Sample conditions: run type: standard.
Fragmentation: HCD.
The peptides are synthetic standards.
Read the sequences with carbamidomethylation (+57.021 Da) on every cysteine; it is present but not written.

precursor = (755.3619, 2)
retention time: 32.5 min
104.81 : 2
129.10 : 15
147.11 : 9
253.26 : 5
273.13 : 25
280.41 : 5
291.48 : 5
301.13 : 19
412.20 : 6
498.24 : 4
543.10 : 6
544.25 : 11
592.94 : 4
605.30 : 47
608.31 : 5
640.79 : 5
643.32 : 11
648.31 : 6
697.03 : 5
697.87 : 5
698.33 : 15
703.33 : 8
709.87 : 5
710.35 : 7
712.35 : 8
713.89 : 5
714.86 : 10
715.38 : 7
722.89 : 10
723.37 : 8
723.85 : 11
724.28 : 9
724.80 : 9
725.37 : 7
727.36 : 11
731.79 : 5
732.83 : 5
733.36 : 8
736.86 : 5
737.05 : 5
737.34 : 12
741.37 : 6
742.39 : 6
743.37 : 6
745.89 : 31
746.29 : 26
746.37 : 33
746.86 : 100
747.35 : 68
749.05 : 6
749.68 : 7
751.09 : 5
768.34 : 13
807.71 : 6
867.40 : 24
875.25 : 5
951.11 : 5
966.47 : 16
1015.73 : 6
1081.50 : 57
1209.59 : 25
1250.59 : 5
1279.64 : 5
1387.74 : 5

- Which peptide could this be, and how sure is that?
  NWKDVVCTCSLK [very high, 99%]

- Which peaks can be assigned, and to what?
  {"y1": 147.11, "y5": 608.31, "y6": 768.34, "y7": 867.40, "y8": 966.47, "y9": 1081.50, "y10": 1209.59, "y10++": 605.30, "y11++": 698.33, "b2": 301.13, "b4": 544.25, "b5": 643.32, "b6": 742.39, "y1-H2O": 129.10, "b3-NH3": 412.20, "b6-NH3": 725.37, "a2": 273.13, "precursor-NH3++": 746.86}

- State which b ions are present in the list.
  b2, b4, b5 and b6.

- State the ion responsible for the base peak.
  For m/z 746.86, the assignment is precursor-NH3++: the whole peptide after loss of ammonia.

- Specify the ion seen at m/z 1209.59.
  The peak at m/z 1209.59 is y10: the last 10 residues (KDVVCTCSLK), charge 1+.